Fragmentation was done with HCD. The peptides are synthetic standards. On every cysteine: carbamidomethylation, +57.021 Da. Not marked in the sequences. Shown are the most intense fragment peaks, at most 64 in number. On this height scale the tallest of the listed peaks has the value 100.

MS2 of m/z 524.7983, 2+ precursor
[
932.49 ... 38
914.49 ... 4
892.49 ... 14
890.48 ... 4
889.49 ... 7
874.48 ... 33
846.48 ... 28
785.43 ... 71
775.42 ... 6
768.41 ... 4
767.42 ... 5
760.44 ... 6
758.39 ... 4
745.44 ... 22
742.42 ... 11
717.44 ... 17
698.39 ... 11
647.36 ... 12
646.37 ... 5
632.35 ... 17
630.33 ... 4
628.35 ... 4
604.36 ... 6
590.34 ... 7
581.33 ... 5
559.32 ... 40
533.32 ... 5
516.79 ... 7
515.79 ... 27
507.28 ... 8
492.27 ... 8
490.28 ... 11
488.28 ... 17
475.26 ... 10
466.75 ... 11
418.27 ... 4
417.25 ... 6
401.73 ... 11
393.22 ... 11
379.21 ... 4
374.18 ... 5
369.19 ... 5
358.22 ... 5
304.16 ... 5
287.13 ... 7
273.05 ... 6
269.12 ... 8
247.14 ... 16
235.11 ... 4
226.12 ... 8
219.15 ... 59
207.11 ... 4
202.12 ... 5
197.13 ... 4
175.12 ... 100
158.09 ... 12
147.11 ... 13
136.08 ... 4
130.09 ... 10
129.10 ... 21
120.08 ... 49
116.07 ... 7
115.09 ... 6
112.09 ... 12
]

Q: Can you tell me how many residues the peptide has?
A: A total of 9 residues.

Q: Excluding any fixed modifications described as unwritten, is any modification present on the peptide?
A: Nope.

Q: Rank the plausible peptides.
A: VFSRAALER
Match confidence: 99%

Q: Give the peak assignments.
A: {"175.12": "y_1", "785.43": "y_7-17", "219.15": "a_2", "120.08": "imm(F)", "559.32": "y_5", "932.49": "y_8-17", "874.48": "b_8", "846.48": "a_8", "515.79": "parent-18(2+)", "745.44": "b_7", "632.35": "b_6", "488.28": "y_4", "717.44": "a_7", "247.14": "b_2", "158.09": "y_1-17", "112.09": "imm(R-17)", "466.75": "y_8-17(2+)", "698.39": "y_6-17", "401.73": "y_7(2+)", "490.28": "b_4", "475.26": "y_8(2+)", "287.13": "y_2-17", "604.36": "a_6", "417.25": "y_3", "304.16": "y_2", "358.22": "y_6(2+)", "235.11": "int FS", "207.11": "int FS-28"}